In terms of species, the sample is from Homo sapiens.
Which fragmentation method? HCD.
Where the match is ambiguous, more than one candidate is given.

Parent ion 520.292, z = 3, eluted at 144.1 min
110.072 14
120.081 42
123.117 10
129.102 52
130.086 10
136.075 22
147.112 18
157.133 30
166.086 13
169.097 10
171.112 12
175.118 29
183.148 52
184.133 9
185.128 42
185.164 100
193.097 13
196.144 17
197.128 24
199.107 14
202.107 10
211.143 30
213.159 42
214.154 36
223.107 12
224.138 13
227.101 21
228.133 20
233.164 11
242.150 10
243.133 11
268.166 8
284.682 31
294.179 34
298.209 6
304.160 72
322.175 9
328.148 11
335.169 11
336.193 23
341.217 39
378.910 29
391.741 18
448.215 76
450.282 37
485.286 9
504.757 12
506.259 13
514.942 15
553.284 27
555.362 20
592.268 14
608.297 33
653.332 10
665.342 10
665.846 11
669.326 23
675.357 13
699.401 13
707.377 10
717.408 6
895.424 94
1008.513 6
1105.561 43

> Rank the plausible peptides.
LVQLPLPEHIDER
Match probability: 0.99
Other candidates: none close

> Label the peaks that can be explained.
175.118 y_1
304.160 y_2
669.326 y_5
335.169 y_5^2
895.424 y_7
448.215 y_7^2
1008.513 y_8
504.757 y_8^2
1105.561 y_9
553.284 y_9^2
213.159 b_2
341.217 b_3
665.342 y_11-17^2
185.164 a_2
592.268 internal PEHID
110.072 imm(H)
665.846 y_11-17^2 M+1

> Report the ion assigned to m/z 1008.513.
m/z 1008.513 = y_8; the last 8 residues (LPEHIDER), charge 1+.

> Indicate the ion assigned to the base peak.
The ion a_2 gives the peak at m/z 185.164; it corresponds to the first 2 residues (LV), charge 1+, minus CO.

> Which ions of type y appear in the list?
y1, y2, y5, y7, y8 and y9.

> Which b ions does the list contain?
b2 and b3.